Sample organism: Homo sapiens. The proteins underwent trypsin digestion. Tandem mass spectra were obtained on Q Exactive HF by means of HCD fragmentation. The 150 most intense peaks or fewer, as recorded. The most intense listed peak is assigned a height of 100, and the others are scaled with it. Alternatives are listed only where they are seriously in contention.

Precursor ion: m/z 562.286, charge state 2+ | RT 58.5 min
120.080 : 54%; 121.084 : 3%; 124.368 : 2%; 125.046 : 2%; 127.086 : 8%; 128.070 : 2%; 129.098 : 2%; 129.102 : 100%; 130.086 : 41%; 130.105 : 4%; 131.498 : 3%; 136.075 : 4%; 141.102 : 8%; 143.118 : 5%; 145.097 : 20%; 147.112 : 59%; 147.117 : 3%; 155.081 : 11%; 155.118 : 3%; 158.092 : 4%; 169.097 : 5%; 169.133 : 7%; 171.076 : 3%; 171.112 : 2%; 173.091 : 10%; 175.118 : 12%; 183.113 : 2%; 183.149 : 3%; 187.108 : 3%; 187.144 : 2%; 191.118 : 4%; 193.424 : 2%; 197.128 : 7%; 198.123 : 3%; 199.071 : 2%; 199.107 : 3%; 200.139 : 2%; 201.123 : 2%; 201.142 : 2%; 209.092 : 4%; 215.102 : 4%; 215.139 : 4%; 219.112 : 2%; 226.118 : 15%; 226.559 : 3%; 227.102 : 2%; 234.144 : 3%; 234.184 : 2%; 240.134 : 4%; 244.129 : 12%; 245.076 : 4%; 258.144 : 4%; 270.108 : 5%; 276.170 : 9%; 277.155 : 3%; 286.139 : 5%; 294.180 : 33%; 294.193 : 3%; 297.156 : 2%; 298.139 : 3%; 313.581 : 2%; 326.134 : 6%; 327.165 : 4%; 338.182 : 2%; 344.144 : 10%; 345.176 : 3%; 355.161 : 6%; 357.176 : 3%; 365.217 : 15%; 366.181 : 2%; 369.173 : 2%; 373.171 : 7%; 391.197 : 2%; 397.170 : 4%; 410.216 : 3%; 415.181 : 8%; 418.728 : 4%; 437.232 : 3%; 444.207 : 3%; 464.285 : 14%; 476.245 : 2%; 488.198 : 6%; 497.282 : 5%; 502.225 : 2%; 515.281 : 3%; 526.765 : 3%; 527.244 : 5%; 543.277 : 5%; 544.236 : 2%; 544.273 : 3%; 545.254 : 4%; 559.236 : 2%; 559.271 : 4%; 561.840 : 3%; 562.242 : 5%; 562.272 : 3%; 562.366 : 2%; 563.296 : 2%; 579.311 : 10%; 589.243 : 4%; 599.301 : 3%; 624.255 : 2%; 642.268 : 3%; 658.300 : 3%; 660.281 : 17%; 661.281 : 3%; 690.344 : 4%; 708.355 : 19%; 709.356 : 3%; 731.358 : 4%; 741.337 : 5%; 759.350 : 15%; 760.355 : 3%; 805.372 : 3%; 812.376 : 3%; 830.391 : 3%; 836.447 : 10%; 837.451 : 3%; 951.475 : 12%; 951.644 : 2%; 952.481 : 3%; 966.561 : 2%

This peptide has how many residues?
Peptide length = 10 residues.

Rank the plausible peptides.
{"ATDKEDVAFK": 0.99}

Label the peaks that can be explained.
| m/z | ion |
|---|---|
| 120.080 | immonium F |
| 121.084 | immonium F isotope |
| 129.102 | y1-H2O |
| 130.086 | y1-NH3 |
| 130.105 | y1-H2O isotope |
| 143.118 | int(VA-CO) |
| 145.097 | a2 |
| 147.112 | y1 |
| 155.081 | b2-H2O |
| 171.112 | int(VA) |
| 173.091 | b2 |
| 187.108 | int(DV-CO) |
| 191.118 | int(AF-CO) |
| 215.102 | int(DV) |
| 219.112 | int(AF) |
| 240.134 | int(KE-H2O) |
| 244.129 | int(DK) |
| 245.076 | int(ED) |
| 258.144 | int(KE) |
| 270.108 | b3-H2O |
| 276.170 | y2-H2O |
| 277.155 | y2-NH3 |
| 286.139 | int(DVA) |
| 294.180 | y2 |
| 326.134 | int(EDV-H2O) |
| 327.165 | int(TDK-H2O) |
| 344.144 | int(EDV) |
| 345.176 | int(TDK) |
| 355.161 | int(DKE-H2O) |
| 365.217 | y3 |
| 373.171 | int(DKE) |
| 410.216 | y7-NH3++ |
| 415.181 | int(EDVA) |
| 418.728 | y7++ |
| 464.285 | y4 |
| 476.245 | y8++ |
| 488.198 | int(DKED) |
| 526.765 | y9++ |
| 527.244 | b5-H2O |
| 545.254 | b5 |
| 579.311 | y5 |
| 642.268 | b6-H2O |
| 660.281 | b6 |
| 661.281 | b6 isotope |
| 690.344 | y6-H2O |
| 708.355 | y6 |
| 709.356 | y6 isotope |
| 731.358 | a7 |
| 741.337 | b7-H2O |
| 759.350 | b7 |
| 760.355 | b7 isotope |
| 812.376 | b8-H2O |
| 830.391 | b8 |
| 836.447 | y7 |
| 837.451 | y7 isotope |
| 951.475 | y8 |
| 952.481 | y8 isotope |

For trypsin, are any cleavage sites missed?
1 (after K4).

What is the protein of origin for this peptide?
Malate dehydrogenase, cytoplasmic (MDH1, P40925), residues 70 to 79.

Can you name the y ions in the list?
y1, y2, y3, y4, y5, y6, y7, y8 and y9.